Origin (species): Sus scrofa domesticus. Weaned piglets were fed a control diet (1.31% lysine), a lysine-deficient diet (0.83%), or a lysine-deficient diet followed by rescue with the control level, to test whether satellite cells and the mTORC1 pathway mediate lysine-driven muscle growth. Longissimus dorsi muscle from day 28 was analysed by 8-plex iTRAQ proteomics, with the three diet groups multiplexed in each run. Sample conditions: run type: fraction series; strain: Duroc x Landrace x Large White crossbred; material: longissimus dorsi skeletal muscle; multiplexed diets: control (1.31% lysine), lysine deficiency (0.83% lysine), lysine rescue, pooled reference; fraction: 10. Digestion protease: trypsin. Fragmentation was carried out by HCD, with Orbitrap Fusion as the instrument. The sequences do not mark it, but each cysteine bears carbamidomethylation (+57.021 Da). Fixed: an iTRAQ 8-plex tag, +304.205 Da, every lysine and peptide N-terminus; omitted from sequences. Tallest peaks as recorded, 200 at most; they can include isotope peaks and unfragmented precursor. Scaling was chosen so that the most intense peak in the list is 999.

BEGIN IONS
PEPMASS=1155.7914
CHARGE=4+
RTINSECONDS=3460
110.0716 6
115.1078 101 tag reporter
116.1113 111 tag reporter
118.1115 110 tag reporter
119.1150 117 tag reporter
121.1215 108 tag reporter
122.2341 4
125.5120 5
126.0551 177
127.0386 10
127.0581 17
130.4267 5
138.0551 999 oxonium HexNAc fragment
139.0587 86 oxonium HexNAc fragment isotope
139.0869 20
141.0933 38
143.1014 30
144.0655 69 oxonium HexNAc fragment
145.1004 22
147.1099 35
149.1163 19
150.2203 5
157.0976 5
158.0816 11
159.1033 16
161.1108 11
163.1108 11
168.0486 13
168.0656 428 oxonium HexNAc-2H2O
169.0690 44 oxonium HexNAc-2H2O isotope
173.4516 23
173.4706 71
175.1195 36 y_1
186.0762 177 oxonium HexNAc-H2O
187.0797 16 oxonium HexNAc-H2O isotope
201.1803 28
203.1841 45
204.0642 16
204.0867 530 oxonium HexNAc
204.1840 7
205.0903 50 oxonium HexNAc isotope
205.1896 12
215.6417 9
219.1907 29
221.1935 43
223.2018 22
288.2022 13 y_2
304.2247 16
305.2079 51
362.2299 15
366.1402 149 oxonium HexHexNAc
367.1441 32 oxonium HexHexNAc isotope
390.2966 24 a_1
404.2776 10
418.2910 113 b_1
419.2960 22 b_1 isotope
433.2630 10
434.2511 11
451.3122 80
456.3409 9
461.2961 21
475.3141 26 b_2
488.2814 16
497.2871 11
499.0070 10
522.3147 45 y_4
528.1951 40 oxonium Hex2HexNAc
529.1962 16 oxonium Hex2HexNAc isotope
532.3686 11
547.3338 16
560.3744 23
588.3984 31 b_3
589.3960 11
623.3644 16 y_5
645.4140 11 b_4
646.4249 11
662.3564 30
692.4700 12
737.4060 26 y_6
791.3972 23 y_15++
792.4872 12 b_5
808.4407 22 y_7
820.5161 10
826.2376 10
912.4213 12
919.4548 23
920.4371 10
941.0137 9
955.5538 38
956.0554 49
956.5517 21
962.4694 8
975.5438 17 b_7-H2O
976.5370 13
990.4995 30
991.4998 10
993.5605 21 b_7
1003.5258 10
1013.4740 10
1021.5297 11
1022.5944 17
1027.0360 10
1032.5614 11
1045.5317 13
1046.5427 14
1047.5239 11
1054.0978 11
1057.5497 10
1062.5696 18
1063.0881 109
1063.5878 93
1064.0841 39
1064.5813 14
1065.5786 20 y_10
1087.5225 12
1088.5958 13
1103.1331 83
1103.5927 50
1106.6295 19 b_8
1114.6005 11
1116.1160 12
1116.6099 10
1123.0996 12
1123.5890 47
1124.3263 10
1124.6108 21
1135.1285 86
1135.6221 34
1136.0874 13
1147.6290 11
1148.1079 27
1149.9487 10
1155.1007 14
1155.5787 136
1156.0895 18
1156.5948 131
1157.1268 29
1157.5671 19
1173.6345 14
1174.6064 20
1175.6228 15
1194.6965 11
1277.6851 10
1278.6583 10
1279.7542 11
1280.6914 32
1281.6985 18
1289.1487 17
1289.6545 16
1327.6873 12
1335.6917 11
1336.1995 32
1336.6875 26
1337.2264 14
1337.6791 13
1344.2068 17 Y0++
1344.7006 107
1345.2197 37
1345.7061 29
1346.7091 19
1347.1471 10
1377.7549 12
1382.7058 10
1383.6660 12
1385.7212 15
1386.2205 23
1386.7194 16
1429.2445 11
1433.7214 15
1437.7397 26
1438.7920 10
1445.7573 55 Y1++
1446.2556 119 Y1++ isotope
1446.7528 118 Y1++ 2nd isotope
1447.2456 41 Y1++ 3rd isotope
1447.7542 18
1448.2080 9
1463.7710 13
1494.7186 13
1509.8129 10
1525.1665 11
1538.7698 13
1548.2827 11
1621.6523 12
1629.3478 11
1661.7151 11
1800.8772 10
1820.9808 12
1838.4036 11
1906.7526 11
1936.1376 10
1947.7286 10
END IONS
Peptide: LGLGFNSISTVDNGSLANTPHLR plus an N-glycan near 1931 Da; its composition is open, taking the precursor as the M+2 isotope peak - high
Neutral mass: 4619.136 Da